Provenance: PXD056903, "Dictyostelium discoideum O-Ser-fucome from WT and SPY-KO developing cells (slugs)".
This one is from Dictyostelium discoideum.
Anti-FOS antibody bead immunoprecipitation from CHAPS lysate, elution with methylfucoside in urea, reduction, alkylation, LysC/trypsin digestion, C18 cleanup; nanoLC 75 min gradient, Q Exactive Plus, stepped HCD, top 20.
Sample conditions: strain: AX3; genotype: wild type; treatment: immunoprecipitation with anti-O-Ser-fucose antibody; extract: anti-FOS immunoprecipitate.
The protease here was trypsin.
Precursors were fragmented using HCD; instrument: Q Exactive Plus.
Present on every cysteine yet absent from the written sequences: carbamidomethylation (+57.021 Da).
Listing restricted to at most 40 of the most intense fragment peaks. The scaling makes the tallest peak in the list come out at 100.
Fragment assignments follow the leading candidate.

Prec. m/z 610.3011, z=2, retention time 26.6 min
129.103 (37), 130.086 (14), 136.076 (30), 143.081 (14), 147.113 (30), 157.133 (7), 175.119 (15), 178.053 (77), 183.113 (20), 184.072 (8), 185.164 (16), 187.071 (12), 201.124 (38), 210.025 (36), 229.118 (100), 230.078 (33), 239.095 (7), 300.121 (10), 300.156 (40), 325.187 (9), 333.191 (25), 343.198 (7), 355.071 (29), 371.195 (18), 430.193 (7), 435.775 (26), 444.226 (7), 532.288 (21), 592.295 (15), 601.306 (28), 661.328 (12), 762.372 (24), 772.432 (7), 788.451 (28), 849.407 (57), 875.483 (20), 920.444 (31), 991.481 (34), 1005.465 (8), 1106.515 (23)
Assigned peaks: 147.113 = y1+; 333.191 = y2+; 532.288 = y4+; 661.328 = y5+; 762.372 = y6+; 849.407 = y7+; 920.444 = y8+; 991.481 = y9+; 1106.515 = y10+; 229.118 = b2+; 300.156 = b3+; 371.195 = b4+; 129.103 = y1-H2O+; 130.086 = y1-NH3+; 444.226 = y3-NH3+; 201.124 = a2+; 343.198 = a4+; 143.081 = internal AA; 187.071 = internal DA; 430.193 = internal TEAQ
Possible sequences:
* LDAASTEAQWK, 0.99
Modifications: none; Error: -0.3 ppm; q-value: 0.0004; Taxon: Dictyostelium discoideum